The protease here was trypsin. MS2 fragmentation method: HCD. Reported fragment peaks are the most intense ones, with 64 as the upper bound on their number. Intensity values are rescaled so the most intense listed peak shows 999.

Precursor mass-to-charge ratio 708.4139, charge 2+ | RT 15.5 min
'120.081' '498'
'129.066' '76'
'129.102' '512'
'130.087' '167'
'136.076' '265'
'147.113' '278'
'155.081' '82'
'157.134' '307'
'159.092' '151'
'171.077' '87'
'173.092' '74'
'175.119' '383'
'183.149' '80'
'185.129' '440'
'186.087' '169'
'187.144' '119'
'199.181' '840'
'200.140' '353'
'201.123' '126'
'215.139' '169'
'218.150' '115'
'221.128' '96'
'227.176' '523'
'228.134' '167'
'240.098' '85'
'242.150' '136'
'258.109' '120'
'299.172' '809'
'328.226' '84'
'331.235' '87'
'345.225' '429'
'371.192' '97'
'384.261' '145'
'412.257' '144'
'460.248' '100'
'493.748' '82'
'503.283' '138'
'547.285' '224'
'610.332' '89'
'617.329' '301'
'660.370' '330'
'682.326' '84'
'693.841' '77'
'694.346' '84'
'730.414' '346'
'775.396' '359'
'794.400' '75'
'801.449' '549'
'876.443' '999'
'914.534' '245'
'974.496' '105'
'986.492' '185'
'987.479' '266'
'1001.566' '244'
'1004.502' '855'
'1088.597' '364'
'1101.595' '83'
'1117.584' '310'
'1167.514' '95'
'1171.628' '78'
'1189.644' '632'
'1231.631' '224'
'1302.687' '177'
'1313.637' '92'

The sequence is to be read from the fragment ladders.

The precursor's neutral mass is 1414.813 Da, given m/z 708.4139 and charge 2+.

Start at 19.018 (water plus a proton) and follow the y series from the C-terminus:
y1 147.113: +128.095 = K
y2 218.150: +71.037 = A
y3 331.235: +113.085 = L/I
y5 503.283: +172.048 = a gap that could be D + G
y6 617.329: +114.046 = N
y7 730.414: +113.085 = L/I
y8 801.449: +71.035 = A
y9 914.534: +113.085 = L/I
y10 1001.566: +87.032 = S
y11 1088.597: +87.031 = S
y12 1189.644: +101.047 = T
From: last y ion; to: whole peptide (MH+); difference: 226.18 = possibly L/I + L/I

b ladder from the N-terminus, baseline proton = 1.007:
b2 227.176: +226.169 = possibly L/I + L/I
b3 328.226: +101.050 = T

That gives <226.169>TSSLALN<172.048>LAK; these steps do not settle the rest. L = Leu or Ile.

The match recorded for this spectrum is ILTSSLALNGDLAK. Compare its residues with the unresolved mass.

226.169 Da is IL, whose residues add up to 226.168.
172.048 Da is GD, whose residues add up to 172.048.
Total: 1414.803 Da calculated, 1414.813 Da from the precursor.

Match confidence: fairly confident
Peak identities: 147.11 (y1); 218.15 (y2); 331.24 (y3); 503.28 (y5); 617.33 (y6); 730.41 (y7); 801.45 (y8); 914.53 (y9); 1001.57 (y10); 1088.60 (y11); 1189.64 (y12); 227.18 (b2); 328.23 (b3); 129.10 (y1-H2O); 130.09 (y1-NH3); 200.14 (y2-H2O); 201.12 (y2-NH3); 1171.63 (y12-H2O); 199.18 (a2)
Probably mixed in: IANLQTDLSDGLR [z=2] - 175.12 (y1); 185.13 (b2); 299.17 (b3); 345.23 (y3); 412.26 (b4); 547.29 (y5); 660.37 (y6); 775.40 (y7); 876.44 (y8); 1004.50 (y9); 1117.58 (y10); 1231.63 (y11)